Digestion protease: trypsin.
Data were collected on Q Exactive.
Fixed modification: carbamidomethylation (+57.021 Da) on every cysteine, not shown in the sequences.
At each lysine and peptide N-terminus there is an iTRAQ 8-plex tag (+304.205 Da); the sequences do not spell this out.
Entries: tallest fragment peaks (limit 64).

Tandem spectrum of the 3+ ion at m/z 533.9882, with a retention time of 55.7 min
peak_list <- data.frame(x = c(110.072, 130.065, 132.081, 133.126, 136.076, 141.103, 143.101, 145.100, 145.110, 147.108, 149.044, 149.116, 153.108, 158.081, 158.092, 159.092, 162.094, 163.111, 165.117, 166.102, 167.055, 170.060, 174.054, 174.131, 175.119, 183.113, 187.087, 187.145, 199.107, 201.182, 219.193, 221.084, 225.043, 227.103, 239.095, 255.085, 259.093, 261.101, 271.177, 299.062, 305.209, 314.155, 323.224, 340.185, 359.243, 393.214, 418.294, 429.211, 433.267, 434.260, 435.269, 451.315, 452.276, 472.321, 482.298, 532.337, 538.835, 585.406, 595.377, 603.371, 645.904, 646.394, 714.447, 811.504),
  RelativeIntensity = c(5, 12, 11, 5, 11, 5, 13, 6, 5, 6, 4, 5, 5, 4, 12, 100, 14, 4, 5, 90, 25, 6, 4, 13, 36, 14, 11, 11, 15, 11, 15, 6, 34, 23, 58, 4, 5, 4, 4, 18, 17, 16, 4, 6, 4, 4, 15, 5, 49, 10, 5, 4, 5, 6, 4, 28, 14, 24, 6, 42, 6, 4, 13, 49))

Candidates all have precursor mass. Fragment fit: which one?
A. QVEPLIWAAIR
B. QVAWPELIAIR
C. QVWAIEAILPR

Candidate B. For the b and y ions, the match counts are 4 for A, 9 for B and 4 for C.

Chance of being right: 0.99
Assignments:
- y1-NH3, 158.092
- imm W, 159.092
- y1, 175.119
- y2-NH3, 271.177
- whole tag, 305.209
- internal PEL, 340.185
- y3, 359.243
- b1, 433.267
- y4, 472.321
- b2, 532.337
- y5, 585.406
- b3, 603.371
- y6, 714.447
- y7, 811.504